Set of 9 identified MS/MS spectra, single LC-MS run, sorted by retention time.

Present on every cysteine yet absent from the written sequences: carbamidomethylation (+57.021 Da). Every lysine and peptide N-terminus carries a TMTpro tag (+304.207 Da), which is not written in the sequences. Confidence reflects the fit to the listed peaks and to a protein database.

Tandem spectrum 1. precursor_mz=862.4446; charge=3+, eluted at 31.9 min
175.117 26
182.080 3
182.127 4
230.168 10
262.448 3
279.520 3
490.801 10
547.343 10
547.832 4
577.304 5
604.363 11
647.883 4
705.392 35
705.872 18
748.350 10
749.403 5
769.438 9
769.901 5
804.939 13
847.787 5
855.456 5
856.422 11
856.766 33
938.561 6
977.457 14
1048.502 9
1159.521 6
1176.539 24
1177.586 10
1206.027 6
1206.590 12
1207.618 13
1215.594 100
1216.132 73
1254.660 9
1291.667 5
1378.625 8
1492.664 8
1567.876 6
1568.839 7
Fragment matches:
| m/z | ion |
|---|---|
| 175.12 | y1 |
| 577.30 | y5 |
| 748.35 | y7 |
| 977.46 | y9 |
| 1048.50 | y10 |
| 1176.54 | y11 |
| 1378.63 | y13 |
| 1492.66 | y14 |
| 490.80 | b3(2+) |
| 547.34 | b4(2+) |
| 604.36 | b5(2+) |
| 647.88 | b6(2+) |
| 705.39 | b7(2+) |
| 769.44 | b8(2+) |
| 804.94 | b9(2+) |
| 855.46 | b10(2+) |
| 1159.52 | y11-17 |
| 856.77 | p-17(3+) |
Best hit: NKEINSDQATQGNISSDR - 99%
Elemental formula: C93[13C]14H179N29[15N]4O40; Share of listed intensity explained: 43%; Bonds covered: 11 of 17; Order not shown by the fragments: N1-E3, G12-N13, I14-D17

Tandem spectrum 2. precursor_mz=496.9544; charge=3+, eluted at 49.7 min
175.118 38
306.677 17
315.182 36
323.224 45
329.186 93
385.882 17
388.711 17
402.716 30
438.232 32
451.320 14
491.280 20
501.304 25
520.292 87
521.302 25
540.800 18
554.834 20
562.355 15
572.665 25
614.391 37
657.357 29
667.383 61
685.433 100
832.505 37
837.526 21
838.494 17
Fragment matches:
| m/z | ion |
|---|---|
| 175.12 | y1 |
| 501.30 | y4 |
| 614.39 | y5 |
| 685.43 | y6 |
| 832.51 | y7 |
| 520.29 | b2 |
| 657.36 | b3 |
| 329.19 | b3(2+) |
| 402.72 | b4(2+) |
| 438.23 | b5(2+) |
| 491.28 | p-17(3+) |
Best hit: TNHFAIVNLR - 90%
Elemental formula: C61[13C]7H110N18[15N]2O17; Share of listed intensity explained: 60%; Bonds covered: 6 of 9; Order not shown by the fragments: T1-N2, V7-L9

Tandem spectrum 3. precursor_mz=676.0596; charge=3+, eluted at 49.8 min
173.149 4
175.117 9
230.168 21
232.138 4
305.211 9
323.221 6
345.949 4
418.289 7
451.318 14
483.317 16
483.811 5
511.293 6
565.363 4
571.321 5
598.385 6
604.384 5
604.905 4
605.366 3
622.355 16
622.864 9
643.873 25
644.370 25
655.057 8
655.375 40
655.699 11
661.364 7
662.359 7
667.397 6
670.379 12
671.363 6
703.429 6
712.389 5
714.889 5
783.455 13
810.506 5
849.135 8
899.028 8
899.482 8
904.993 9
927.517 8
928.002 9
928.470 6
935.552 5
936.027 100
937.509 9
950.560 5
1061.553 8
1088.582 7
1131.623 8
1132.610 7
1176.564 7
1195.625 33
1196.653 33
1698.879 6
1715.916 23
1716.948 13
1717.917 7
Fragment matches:
| m/z | ion |
|---|---|
| 451.32 | y1 |
| 598.39 | y2 |
| 783.46 | y4 |
| 1061.55 | y6 |
| 1176.56 | y7 |
| 418.29 | b1 |
| 483.32 | b3(2+) |
| 622.36 | b5(2+) |
| 714.89 | b7(2+) |
| 670.38 | p-17(3+) |
| 305.21 | intact tag |
Best hit: IKDYDANFK - 90%
Elemental formula: C75[13C]21H151N15[15N]6O25; Share of listed intensity explained: 17%; Bonds covered: 6 of 8; Order not shown by the fragments: Y4-D5, A6-N7

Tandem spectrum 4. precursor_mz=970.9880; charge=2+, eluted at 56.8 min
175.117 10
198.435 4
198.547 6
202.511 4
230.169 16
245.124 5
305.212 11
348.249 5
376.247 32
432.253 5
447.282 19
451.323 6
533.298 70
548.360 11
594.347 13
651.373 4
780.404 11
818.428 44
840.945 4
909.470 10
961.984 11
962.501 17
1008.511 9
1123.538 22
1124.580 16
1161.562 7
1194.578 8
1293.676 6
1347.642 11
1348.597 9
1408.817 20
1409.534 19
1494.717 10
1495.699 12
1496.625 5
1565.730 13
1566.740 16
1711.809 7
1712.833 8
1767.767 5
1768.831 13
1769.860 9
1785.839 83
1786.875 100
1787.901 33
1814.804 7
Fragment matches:
| m/z | ion |
|---|---|
| 175.12 | y1 |
| 432.25 | y4 |
| 533.30 | y5 |
| 818.43 | y8 |
| 1161.56 | y11 |
| 1347.64 | y13 |
| 1494.72 | y14 |
| 1565.73 | y15 |
| 376.25 | b1 |
| 447.28 | b2 |
| 594.35 | b3 |
| 651.37 | b4 |
| 780.40 | b5 |
| 909.47 | b6 |
| 1008.51 | b7 |
| 1123.54 | b8 |
| 1194.58 | b9 |
| 1566.74 | b13 |
| 245.12 | y2-17 |
| 348.25 | a1 |
| 961.98 | p-18(2+) |
| 305.21 | intact tag |
Best hit: AAFGEEVDAVDTGISR - 99%
Elemental formula: C77[13C]7H134N20[15N]2O30; Share of listed intensity explained: 45%; Bonds covered: 13 of 15; Order not shown by the fragments: V10-D11, I14-S15

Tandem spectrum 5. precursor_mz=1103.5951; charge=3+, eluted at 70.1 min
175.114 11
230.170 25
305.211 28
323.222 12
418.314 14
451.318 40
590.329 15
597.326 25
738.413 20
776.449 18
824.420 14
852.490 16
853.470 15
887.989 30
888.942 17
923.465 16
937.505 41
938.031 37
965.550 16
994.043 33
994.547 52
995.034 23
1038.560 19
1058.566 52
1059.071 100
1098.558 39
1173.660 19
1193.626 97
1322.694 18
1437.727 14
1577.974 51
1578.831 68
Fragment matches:
| m/z | ion |
|---|---|
| 451.32 | y1 |
| 738.41 | y4 |
| 852.49 | y5 |
| 965.55 | y6 |
| 1193.63 | y8 |
| 597.33 | y8(2+) |
| 1322.69 | y9 |
| 887.99 | b9(2+) |
| 937.51 | b10(2+) |
| 994.04 | b11(2+) |
| 1058.57 | b12(2+) |
| 853.47 | int(YKEQ) |
| 305.21 | intact tag |
| 994.55 | b11(2+) isotope |
| 1059.07 | b12(2+) isotope |
Best hit: TWTQTYKEQVLEPMLNGTEK - 90%
Elemental formula: C130[13C]21H241N29[15N]6O44S; Share of listed intensity explained: 58%; Bonds covered: 8 of 19; Order not shown by the fragments: T1-Q9, P13-M14, G17-E19

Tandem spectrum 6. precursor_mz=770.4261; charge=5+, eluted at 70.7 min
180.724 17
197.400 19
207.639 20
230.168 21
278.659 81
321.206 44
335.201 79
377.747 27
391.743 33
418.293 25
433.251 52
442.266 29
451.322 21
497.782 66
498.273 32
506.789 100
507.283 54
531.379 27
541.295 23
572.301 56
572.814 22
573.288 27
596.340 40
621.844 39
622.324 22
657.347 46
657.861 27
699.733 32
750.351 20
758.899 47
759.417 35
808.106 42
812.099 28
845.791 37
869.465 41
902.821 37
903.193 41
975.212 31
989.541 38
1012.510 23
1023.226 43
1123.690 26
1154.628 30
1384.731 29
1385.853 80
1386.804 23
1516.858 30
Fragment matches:
| m/z | ion |
|---|---|
| 541.30 | y5 |
| 1516.86 | y11 |
| 1154.63 | y15(2+) |
| 808.11 | y16(3+) |
| 845.79 | y17(3+) |
| 442.27 | b1 |
| 278.66 | b2(2+) |
| 335.20 | b3(2+) |
| 391.74 | b4(2+) |
| 506.79 | b6(2+) |
| 572.30 | b7(2+) |
| 621.84 | b8(2+) |
| 657.35 | b9(2+) |
| 497.78 | b6-18(2+) |
| 498.27 | b6-17(2+) |
Best hit: HNLITEMVALNPDFKPPADYKPPATR - 90%
Elemental formula: C157[13C]21H282N38[15N]6O47S; Share of listed intensity explained: 41%; Bonds covered: 12 of 25; Order not shown by the fragments: T5-E6, P12-K15, P16-K21, P22-R26

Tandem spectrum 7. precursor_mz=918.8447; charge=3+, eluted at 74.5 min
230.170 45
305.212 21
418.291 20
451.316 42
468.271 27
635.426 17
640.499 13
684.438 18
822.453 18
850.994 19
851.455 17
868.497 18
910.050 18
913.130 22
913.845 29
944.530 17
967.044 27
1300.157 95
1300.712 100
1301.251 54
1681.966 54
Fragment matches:
| m/z | ion |
|---|---|
| 451.32 | y1 |
| 822.45 | y4 |
| 684.44 | y6(2+) |
| 850.99 | y9(2+) |
| 468.27 | b1 |
| 868.50 | b5 |
| 967.04 | b12(2+) |
| 305.21 | intact tag |
Best hit: YGPFVADFADKLNEQK - 90%
Elemental formula: C109[13C]21H199N23[15N]6O35; Share of listed intensity explained: 27%; Bonds covered: 6 of 15; Order not shown by the fragments: G2-V5, A6-D7, F8-D10, K11-L12, N13-Q15

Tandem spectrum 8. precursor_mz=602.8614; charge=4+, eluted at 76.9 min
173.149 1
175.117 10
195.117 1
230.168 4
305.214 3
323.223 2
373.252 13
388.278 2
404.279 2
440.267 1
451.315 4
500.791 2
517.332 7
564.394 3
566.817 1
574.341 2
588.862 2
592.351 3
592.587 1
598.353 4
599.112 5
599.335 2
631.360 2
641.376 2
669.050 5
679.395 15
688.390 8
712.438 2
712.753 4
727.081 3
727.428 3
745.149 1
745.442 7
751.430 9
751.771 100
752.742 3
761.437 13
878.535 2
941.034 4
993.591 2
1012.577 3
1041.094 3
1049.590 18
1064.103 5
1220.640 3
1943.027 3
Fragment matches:
| m/z | ion |
|---|---|
| 451.32 | y1 |
| 564.39 | y2 |
| 517.33 | y6(2+) |
| 404.28 | b1 |
| 592.35 | b3 |
| 679.40 | b4 |
| 574.34 | b3-18 |
| 598.35 | p-18(4+) |
| 305.21 | intact tag |
Best hit: VSTSQAAIAELLENIIK - 90%
Elemental formula: C95[13C]14H188N22[15N]4O33; Share of listed intensity explained: 14%; Bonds covered: 6 of 16; Order not shown by the fragments: S2-T3, Q5-L11, L12-I15

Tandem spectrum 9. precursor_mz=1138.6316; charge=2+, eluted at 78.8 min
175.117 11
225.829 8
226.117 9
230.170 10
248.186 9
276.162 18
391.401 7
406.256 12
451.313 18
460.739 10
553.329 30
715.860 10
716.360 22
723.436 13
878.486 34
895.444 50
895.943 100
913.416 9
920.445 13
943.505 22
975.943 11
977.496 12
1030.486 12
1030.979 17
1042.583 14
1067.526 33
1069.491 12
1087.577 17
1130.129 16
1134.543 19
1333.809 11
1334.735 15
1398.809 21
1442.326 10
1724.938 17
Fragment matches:
| m/z | ion |
|---|---|
| 451.31 | y1 |
| 723.44 | y4 |
| 943.51 | y6 |
| 1042.58 | y7 |
| 1398.81 | y11 |
| 406.26 | b1 |
| 553.33 | b2 |
| 878.49 | b5 |
| 1130.13 | p-17(2+) |
Best hit: TFPLDVGSIVGYSGQK - 90%
Elemental formula: C92[13C]14H168N20[15N]4O30; Share of listed intensity explained: 28%; Bonds covered: 7 of 15; Order not shown by the fragments: P3-D5, V6-I9, G11-Y12, S13-Q15

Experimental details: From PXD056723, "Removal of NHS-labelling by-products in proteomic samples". The study covers Homo sapiens and Bos taurus. Tryptic digests labelled with TMTpro, quenched/treated with Tris, hydroxylamine or methylamine (or methanol, ammonium hydroxide for protein mix, 3 h); channels pooled and phosphopeptides enriched with magnetic Zr IMAC beads; LC-MS/MS on Orbitrap Ascend. Sample details: strain: Expi293; material: cell line tryptic peptides; treatment: Tris quench. Proteins were subjected to digestion with trypsin. Fragmentation was carried out by HCD, with Orbitrap Ascend as the instrument.